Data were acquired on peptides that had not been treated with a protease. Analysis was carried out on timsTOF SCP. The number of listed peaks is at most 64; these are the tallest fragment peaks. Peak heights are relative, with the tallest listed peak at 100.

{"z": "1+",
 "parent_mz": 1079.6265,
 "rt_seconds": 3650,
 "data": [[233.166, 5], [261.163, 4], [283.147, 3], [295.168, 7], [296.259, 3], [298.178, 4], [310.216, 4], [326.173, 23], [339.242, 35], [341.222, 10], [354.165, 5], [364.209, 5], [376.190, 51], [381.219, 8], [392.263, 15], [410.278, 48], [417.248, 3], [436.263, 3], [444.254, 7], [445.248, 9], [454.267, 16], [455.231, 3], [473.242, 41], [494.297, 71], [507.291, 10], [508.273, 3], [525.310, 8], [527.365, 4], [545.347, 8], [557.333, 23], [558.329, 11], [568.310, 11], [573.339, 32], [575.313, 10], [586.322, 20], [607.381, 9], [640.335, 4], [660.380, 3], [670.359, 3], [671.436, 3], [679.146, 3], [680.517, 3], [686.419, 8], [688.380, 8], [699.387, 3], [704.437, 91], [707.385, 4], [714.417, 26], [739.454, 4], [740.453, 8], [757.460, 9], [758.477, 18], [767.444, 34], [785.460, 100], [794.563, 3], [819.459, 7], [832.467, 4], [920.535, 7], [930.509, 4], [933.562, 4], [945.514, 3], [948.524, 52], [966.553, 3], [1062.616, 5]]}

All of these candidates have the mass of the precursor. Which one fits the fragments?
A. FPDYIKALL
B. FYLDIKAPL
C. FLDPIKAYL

Candidate C.

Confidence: 99%
Labelled peaks:
a2 233.166
b2 261.163
y2 295.168
internal-LDP 326.173
internal-PIK 339.242
b3 376.190
internal-PIKA 410.278
a4 445.248
internal-DPIK 454.267
b4-18 455.231
b4 473.242
y4 494.297
a5 558.329
b5-18 568.310
internal-PIKAY 573.339
b5 586.322
y5 607.381
a6 686.419
y6 704.437
b6 714.417
a7 757.460
b7-18 767.444
b7 785.460
y7 819.459
a8 920.535
b8-18 930.509
b8 948.524
parent-17 1062.616